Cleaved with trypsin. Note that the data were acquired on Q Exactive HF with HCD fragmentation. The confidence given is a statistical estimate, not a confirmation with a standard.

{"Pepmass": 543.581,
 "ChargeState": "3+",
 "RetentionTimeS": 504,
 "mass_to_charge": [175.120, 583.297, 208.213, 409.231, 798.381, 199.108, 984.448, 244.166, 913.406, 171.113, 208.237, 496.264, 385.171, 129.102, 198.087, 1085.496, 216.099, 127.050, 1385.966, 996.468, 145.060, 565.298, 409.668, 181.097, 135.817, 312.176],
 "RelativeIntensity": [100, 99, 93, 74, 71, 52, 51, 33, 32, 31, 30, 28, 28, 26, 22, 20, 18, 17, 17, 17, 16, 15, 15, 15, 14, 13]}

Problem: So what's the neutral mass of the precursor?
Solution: Multiplying (m/z − 1.00728) by 3 gives a neutral mass of 1627.721 Da.

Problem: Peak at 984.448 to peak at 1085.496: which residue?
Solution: The spacing of 101.048 matches threonine (T), whose residue mass is 101.048.

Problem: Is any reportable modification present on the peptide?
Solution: No, there is none to report.

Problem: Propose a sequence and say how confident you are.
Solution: GSQSSPTADSQSSPHR
How sure: 99%

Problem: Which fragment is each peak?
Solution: 127.050 -> b2-H2O | 145.060 -> b2 | 171.113 -> internal-PT-CO | 175.120 -> y1 | 181.097 -> internal-PT-H2O | 198.087 -> internal-SQ-H2O | 199.108 -> internal-PT | 216.099 -> internal-SQ | 312.176 -> y2 | 385.171 -> internal-PTAD | 409.231 -> y3 | 496.264 -> y4 | 583.297 -> y5 | 798.381 -> y7 | 913.406 -> y8 | 984.448 -> y9 | 1085.496 -> y10

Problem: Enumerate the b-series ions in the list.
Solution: b2.

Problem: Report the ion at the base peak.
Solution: The m/z 175.120 peak is y1, meaning the last residue (R), charge 1+.

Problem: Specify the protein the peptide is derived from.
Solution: FERM domain-containing protein (EPB41L2, A0ABI7X4X9), residues 48 to 63.

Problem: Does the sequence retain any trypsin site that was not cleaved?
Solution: No missed sites.